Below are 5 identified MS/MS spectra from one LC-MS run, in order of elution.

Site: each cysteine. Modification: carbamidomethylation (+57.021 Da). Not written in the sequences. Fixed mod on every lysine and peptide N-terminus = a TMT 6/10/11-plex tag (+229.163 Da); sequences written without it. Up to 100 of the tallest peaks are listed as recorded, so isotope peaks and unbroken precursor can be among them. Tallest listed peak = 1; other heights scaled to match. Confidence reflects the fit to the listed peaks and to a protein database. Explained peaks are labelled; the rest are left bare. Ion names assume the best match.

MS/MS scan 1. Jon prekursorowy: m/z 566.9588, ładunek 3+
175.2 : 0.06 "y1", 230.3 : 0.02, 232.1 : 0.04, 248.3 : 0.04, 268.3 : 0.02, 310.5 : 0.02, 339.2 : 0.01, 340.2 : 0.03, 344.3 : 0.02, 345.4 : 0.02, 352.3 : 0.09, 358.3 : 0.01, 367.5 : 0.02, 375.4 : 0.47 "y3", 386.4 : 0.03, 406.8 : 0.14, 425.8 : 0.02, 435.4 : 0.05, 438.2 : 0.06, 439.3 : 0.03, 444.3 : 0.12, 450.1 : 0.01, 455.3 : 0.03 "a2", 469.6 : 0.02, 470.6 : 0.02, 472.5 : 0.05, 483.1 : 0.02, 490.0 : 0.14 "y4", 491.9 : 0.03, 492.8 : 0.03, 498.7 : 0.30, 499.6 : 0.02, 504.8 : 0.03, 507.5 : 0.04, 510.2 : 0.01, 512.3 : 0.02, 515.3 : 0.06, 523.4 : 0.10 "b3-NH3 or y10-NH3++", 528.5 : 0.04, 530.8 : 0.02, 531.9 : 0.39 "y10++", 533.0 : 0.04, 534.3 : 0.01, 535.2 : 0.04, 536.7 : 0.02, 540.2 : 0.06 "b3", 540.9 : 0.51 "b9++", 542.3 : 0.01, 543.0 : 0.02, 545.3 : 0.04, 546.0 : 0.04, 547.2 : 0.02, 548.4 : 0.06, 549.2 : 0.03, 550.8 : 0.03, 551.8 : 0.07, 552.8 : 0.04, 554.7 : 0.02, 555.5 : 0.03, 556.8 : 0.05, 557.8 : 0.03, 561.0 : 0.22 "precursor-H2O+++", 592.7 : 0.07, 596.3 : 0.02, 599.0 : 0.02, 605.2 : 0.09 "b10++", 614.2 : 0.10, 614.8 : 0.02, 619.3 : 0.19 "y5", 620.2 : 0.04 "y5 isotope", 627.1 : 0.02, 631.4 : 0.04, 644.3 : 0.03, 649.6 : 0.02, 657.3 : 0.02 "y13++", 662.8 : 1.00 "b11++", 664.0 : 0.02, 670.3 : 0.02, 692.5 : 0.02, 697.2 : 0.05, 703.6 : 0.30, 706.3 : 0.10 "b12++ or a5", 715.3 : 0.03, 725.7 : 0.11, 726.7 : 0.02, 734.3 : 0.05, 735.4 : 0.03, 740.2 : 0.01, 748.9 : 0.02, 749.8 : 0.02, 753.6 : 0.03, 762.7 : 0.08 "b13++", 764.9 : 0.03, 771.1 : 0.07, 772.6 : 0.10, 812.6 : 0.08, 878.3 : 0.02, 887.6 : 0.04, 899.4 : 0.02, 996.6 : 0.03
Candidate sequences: {"RPGPPSGSDEN(deam)SLR": "95%"}
Calculated monoisotopic mass: 1697.8536 Da

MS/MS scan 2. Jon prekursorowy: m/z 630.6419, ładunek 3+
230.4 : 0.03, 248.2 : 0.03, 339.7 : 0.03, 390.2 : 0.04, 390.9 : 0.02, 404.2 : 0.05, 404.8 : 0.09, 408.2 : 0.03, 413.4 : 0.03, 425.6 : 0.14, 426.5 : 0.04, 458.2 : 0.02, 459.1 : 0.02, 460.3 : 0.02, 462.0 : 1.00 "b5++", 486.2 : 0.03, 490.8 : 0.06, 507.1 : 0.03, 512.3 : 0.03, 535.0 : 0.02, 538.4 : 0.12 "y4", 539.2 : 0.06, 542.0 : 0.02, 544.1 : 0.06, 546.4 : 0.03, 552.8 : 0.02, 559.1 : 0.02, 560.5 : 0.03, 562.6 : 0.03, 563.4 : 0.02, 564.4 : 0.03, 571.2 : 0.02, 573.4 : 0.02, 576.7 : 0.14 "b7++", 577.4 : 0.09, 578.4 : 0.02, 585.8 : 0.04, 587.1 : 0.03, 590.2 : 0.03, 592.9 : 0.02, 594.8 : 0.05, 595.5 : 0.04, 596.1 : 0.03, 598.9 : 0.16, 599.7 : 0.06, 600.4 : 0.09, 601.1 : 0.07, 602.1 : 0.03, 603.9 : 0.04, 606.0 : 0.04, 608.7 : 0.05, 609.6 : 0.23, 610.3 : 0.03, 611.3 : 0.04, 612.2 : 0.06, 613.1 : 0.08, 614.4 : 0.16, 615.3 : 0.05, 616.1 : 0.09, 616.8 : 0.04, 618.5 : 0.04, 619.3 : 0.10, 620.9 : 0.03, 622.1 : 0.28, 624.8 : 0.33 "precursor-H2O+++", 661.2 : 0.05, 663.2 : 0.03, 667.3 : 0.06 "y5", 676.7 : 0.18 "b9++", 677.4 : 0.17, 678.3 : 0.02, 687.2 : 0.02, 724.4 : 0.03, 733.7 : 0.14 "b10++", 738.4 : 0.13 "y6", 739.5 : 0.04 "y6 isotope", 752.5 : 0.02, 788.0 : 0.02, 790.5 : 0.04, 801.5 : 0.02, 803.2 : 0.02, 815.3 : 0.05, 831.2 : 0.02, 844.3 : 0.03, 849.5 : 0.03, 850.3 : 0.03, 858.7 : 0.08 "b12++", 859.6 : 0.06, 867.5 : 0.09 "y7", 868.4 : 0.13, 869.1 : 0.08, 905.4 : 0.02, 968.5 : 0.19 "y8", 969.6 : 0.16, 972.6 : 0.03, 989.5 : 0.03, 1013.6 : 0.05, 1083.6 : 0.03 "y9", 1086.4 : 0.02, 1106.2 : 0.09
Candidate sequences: {"YREEDTEAQ(deam)LYSR": "98%"}
Calculated monoisotopic mass: 1888.9006 Da

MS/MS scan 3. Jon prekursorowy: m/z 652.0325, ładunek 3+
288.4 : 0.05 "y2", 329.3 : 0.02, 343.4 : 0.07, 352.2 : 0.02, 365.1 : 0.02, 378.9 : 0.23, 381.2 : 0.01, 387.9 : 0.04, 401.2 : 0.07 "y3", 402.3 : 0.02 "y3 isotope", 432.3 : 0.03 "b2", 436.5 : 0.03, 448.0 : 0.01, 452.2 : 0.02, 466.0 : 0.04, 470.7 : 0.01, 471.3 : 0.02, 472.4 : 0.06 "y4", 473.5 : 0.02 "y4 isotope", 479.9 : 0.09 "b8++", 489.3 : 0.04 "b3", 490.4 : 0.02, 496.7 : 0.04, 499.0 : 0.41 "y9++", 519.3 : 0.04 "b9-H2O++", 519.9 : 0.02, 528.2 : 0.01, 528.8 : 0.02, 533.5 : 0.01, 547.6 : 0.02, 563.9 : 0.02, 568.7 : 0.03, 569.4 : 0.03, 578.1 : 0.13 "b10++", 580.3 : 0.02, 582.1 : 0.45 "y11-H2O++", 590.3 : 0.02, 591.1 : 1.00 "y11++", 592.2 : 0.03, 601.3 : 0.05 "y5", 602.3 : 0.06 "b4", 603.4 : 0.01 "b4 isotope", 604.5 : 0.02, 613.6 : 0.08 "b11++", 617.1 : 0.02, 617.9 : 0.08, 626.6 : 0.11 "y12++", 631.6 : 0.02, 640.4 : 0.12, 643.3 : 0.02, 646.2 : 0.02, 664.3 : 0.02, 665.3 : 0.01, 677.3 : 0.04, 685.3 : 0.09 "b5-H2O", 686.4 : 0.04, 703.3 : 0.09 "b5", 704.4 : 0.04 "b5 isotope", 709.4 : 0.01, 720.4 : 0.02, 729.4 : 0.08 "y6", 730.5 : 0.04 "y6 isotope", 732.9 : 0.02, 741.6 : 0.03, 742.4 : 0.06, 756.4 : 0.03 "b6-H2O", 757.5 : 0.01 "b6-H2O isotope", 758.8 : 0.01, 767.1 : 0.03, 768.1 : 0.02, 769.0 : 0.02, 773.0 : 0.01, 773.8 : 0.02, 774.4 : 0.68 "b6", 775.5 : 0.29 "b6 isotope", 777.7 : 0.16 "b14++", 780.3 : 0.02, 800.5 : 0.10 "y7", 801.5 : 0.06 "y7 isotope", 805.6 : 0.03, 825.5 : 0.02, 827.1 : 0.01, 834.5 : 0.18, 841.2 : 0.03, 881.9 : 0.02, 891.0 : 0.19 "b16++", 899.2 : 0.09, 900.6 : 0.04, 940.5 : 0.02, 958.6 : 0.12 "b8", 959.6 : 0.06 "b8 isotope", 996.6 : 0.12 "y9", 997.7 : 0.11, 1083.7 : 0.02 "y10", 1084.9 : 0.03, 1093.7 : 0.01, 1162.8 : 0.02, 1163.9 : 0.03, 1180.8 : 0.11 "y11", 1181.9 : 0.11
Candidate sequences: {"SN(deam)GLTAPSPVAQEALLR": "95%"}
Calculated monoisotopic mass: 1953.0734 Da

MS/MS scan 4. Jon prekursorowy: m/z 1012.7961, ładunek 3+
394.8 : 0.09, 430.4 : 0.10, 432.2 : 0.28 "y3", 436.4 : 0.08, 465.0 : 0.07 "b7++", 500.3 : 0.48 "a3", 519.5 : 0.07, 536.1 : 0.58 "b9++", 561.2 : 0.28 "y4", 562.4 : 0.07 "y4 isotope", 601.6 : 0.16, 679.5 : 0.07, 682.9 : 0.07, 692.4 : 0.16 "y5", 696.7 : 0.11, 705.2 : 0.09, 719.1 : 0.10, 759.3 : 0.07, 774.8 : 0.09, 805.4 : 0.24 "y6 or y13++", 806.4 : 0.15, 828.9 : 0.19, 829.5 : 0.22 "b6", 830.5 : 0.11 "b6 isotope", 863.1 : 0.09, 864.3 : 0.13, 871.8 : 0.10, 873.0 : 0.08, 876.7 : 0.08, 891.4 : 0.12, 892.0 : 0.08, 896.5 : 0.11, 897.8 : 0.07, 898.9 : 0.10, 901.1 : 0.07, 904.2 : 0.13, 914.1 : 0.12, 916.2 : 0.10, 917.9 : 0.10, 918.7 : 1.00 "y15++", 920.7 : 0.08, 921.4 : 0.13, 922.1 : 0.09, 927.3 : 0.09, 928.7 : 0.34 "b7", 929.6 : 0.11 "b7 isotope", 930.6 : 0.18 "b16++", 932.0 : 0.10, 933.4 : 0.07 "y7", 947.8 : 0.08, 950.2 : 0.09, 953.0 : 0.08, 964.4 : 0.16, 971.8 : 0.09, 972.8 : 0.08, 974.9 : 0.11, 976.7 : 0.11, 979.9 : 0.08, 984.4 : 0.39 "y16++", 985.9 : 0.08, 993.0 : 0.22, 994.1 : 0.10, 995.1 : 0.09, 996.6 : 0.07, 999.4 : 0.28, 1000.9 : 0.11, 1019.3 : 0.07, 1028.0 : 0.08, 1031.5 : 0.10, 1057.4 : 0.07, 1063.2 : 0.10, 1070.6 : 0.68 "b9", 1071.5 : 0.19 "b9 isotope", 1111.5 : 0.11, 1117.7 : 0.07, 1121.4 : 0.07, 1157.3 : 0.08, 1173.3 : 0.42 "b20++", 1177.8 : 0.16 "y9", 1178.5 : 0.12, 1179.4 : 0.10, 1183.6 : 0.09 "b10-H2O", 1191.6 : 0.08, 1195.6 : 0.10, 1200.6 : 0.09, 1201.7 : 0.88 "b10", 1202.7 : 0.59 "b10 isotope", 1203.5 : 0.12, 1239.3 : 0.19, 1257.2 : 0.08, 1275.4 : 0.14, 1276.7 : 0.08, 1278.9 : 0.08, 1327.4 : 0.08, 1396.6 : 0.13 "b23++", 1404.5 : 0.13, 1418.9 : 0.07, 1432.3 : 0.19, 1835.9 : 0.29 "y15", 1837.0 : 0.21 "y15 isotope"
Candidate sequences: {"QAVEDGVAAMPEGCTNDEQLMQ(deam)WAR": "95%"}
Calculated monoisotopic mass: 3035.3626 Da

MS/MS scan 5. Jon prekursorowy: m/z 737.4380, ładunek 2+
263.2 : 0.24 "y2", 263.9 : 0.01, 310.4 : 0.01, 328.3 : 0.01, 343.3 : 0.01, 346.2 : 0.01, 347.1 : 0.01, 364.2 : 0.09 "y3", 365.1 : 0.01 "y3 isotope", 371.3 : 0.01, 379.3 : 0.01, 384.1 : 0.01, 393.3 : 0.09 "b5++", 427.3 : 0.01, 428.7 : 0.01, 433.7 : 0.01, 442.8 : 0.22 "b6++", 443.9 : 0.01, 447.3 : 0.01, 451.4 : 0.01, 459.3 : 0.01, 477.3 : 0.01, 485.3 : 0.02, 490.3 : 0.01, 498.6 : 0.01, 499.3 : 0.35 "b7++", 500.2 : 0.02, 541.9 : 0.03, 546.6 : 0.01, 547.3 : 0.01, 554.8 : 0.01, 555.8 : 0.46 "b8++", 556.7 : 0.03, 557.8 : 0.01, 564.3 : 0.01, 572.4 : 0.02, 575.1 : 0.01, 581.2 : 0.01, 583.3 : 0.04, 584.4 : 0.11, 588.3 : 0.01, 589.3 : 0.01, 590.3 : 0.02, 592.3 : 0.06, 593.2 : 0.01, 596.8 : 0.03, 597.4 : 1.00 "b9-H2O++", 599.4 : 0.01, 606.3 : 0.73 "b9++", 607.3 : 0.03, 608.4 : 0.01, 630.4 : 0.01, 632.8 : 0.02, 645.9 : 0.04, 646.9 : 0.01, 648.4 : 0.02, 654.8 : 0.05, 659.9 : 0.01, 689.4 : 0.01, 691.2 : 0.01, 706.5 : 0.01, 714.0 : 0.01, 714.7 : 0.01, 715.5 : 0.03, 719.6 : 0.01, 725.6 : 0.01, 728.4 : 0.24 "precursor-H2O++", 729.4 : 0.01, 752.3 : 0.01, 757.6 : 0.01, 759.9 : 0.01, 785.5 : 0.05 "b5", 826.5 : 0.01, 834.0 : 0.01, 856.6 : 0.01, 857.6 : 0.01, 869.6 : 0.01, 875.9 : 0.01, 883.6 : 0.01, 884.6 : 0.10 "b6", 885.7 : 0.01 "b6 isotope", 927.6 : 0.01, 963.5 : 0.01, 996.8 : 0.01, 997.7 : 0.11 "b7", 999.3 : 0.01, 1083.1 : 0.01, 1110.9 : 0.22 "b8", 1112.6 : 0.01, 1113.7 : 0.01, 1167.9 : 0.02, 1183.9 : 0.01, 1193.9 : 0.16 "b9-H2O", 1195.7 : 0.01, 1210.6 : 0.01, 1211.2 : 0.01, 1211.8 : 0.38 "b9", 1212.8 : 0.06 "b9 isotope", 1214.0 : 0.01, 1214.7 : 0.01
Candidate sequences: {"LGFTHVLLTPF": "99%"}
Calculated monoisotopic mass: 1472.8594 Da

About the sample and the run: The biological material was derived from Paratrimastix pyriformis. Conditions of this sample: material: cells; tmt channels: differential centrifugation subcellular fractions (LOPIT). Proteolysis was carried out with trypsin. The peptide ions were fragmented by CID; the mass spectrometer was Orbitrap Fusion. Expect fragment mass errors of up to 0.5 m/z.